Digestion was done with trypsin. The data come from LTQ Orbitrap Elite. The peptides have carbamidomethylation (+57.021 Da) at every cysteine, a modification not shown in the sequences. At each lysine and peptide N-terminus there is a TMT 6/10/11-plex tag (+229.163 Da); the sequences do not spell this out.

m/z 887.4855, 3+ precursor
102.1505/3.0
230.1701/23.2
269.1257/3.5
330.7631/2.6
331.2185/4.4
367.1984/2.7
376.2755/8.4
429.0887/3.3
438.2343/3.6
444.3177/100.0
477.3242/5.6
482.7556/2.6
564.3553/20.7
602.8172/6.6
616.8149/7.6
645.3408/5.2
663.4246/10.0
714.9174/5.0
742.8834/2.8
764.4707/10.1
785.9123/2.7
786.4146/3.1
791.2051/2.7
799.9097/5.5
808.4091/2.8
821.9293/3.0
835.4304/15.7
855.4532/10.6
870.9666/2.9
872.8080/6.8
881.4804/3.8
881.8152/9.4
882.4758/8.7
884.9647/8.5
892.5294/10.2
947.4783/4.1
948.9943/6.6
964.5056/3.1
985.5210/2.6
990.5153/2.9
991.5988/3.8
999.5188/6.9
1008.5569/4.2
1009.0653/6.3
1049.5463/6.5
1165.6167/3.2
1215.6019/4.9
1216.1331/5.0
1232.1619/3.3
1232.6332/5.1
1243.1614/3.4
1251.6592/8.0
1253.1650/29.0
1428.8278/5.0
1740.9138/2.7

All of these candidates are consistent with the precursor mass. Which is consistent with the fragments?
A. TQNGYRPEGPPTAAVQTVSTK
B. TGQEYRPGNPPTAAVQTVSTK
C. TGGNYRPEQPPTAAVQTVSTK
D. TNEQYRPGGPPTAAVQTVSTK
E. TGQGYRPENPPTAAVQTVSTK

Chosen: B (TGQEYRPGNPPTAAVQTVSTK). Matched b and y ions stand at 18 for A, 23 for B, 18 for C, 18 for D and 18 for E.

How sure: secure, 99%
Interpreted peaks: {"y1 +K": 376.2755, "y2 +T": 477.3242, "y3 +S": 564.3553, "y4 +V": 663.4246, "y5 +T": 764.4707, "y6 +Q": 892.5294, "y7 +V": 991.5988, "y12": 1428.8278, "y12^2+": 714.9174, "y17^2+": 1008.5569, "y20^2+ +GQE": 1165.6167, "b1 +T": 331.2185, "b4 +GQE": 645.3408, "b5 +Y": 808.4091, "b6 +R": 964.5056, "b6^2+": 482.7556, "b9 +PGN": 1232.6332, "b9^2+": 616.8149, "b13^2+": 799.9097, "b14^2+ +A": 835.4304, "b15^2+ +V": 884.9647, "b16^2+ +Q": 948.9943, "b17^2+ +T": 999.5188, "b6-NH3": 947.4783, "b9-NH3": 1215.6019, "b17-H2O^2+": 990.5153, "parent-H2O^3+": 881.4804, "parent-NH3^3+": 881.8152, "internal PGN": 269.1257, "internal PPTA": 367.1984, "internal PPTAA": 438.2343, "tag ion": 230.1701, "y17^2+ M+1": 1009.0653}